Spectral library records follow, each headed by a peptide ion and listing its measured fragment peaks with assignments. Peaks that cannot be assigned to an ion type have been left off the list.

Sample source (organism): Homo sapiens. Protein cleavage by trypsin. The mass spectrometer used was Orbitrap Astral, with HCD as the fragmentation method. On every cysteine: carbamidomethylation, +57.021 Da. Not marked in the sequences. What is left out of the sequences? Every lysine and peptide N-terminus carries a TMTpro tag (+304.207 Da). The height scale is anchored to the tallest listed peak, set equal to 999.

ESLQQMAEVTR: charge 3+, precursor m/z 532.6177
276.166 145 y(2)+
305.212 156 whole tag
358.207 159 y(3)-NH3+
375.235 147 y(3)+
434.260 140 b(1)+
504.279 312 y(4)+
521.288 894 b(2)+
526.941 157 prec-NH3+++
575.314 799 y(5)+
634.371 999 b(3)+
706.360 270 y(6)+
762.432 399 b(4)+
834.427 166 y(7)+
962.475 144 y(8)+
Confidence: 0.99

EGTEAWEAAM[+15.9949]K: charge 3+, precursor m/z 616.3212
159.091 999 immonium W
267.681 168 y(2)-CH4SO++
299.680 80 y(2)++
303.201 77 y(3)-CH4SO++
305.216 147 whole tag
335.199 79 y(3)++
451.319 538 y(1)+
491.279 97 b(2)+
534.356 277 y(2)-CH4SO+
564.328 84 a(3)+
592.327 98 b(3)+
598.354 240 y(2)+
605.392 250 y(3)-CH4SO+
669.389 288 y(3)+
721.372 598 b(4)+
740.430 107 y(4)+
764.404 110 a(5)+
774.399 120 b(5)-H2O+
792.407 955 b(5)+
950.483 116 a(6)+
978.476 203 b(6)+
1107.525 91 b(7)+
Confidence: 0.99

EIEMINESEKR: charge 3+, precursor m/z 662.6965
175.119 701 y(1)+
304.212 624 y(2)++
406.261 999 a(1)+
487.254 434 int(IEMI)
676.382 754 b(3)+
776.915 875 y(10)++
1163.602 738 b(7)+
1310.709 562 y(8)+
1439.742 500 y(9)+
Confidence: 0.95

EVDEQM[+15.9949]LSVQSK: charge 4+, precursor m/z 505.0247
233.131 131 int(M[+15.9949]L-CO)
245.076 213 int(DE)
258.107 81 int(EQ)
261.126 162 int(M[+15.9949]L)
305.214 247 whole tag
324.703 190 y(3)-H2O++
325.196 71 y(3)-NH3++
330.148 140 int(M[+15.9949]LS-H2O)
348.159 64 int(M[+15.9949]LS)
406.261 108 a(1)+
434.257 999 b(1)+
451.321 438 y(1)+
515.314 74 b(2)-H2O+
533.325 441 b(2)+
538.352 937 y(2)+
648.352 867 b(3)+
666.410 135 y(3)+
747.469 97 y(4)-H2O+
777.394 254 b(4)+
887.446 71 b(5)-H2O+
905.454 109 b(5)+
Confidence: 0.99